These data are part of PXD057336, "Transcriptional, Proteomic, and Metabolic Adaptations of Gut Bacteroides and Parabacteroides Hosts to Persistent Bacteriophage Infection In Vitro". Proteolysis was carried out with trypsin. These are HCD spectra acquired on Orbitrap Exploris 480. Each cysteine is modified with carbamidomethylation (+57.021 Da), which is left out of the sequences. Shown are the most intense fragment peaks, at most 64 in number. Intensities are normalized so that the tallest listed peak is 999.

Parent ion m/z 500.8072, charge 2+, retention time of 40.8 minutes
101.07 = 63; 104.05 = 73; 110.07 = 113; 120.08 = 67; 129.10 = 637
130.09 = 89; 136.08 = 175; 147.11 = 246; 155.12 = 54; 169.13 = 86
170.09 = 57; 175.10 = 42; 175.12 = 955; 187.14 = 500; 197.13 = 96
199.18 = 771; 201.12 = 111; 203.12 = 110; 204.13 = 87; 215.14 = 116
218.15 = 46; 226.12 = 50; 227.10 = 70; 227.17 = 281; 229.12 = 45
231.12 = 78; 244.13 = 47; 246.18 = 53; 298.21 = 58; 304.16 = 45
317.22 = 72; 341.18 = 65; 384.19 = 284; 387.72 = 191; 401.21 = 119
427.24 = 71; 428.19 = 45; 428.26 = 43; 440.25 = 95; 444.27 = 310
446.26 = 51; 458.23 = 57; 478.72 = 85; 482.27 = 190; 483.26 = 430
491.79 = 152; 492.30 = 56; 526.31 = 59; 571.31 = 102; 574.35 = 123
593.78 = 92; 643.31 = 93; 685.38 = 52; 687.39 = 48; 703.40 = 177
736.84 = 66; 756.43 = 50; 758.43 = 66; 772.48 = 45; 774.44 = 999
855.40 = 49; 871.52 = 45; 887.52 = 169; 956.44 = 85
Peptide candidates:
#1 LLAEKELGK	very high
Modifications: none | Monoisotopic mass: 999.5964 Da | Precursor error: +3.4 ppm | Explained intensity: 45% | Cleavages seen: 8 of 8 | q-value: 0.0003 | Neutral mass: 999.600 Da | Stretches of unproven order: none
Fragment matches: y1 147.11 | y2 204.13 | y3 317.22 | y4 446.26 | y5 574.35 | y6 703.40 | y7 774.44 | y7(2+) 387.72 | y8 887.52 | y8(2+) 444.27 | b2 227.17 | b3 298.21 | y1-H2O 129.10 | y1-NH3 130.09 | y6-H2O 685.38 | y7-H2O 756.43 | a2 199.18 | int AEKE 458.23